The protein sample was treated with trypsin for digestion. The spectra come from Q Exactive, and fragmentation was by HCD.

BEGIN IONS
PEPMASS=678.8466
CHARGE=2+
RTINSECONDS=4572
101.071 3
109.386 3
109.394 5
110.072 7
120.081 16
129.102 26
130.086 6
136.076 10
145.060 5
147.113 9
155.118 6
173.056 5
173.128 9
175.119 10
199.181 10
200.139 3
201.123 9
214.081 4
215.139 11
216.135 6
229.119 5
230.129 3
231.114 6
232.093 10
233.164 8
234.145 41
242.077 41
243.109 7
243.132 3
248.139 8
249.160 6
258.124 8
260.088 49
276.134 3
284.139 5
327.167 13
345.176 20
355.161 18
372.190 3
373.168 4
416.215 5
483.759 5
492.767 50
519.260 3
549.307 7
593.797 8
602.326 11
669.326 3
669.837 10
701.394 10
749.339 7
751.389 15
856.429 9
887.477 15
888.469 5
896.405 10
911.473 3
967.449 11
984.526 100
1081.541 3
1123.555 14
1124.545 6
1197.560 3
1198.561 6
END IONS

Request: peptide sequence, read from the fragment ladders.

In neutral form, the 2+ precursor at m/z 678.8466 has a mass of 1355.679 Da.

y series read C-terminus first; origin at water plus a proton (19.018):
y1 147.113: +128.095 = K
y2 234.145: +87.032 = S
y 602.326: +368.181 = a gap, left open
y 701.394: +99.068 = V
y 887.477: +186.083 = W
y 984.526: +97.049 = P
Step from the last y ion to MH+: 372.16 = a gap consistent with W + W

Series: b; read from: N-terminus; start: a proton (1.007):
b2 173.056: +172.049 = perhaps D + G (order unknown)
b3 260.088: +87.032 = S
b4 373.168: +113.080 = L/I
b 911.473: +538.305 = a gap, left open
b 1123.555: +212.082 = perhaps D + P (order unknown)
How far from the last b ion to MH+ minus water? 215.12 = perhaps K + S (order unknown)

Across the two ladders, b 911.473 to the complement of y 602.326: 156.11 = R

Reading, N- to C-terminus: {172.049}SLPWVR{212.082}SK (unresolved stretches are given as masses). Mass does not tell L from I, so L stands for either.

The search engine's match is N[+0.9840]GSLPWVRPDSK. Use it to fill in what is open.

172.049: N[+0.9840]G, 172.048 by calculation
212.082: PD, 212.080 by calculation
The whole peptide comes to 1355.683 Da, against 1355.679 measured.

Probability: 99%
Matched peaks:
mz,ion
129.102,y1-18
130.086,y1-17
145.060,a2
147.113,y1
173.056,b2
173.128,internal SL-28
201.123,internal SL
216.135,y2-18
232.093,a3
234.145,y2
242.077,b3-18
260.088,b3
284.139,internal PW
345.176,a4
355.161,b4-18
373.168,b4
483.759,y8-18^2
492.767,y8^2
549.307,y9^2
602.326,y5
669.837,precursor-18^2
701.394,y6
751.389,internal PWVRPD
887.477,y7
911.473,b8
984.526,y8
1123.555,b10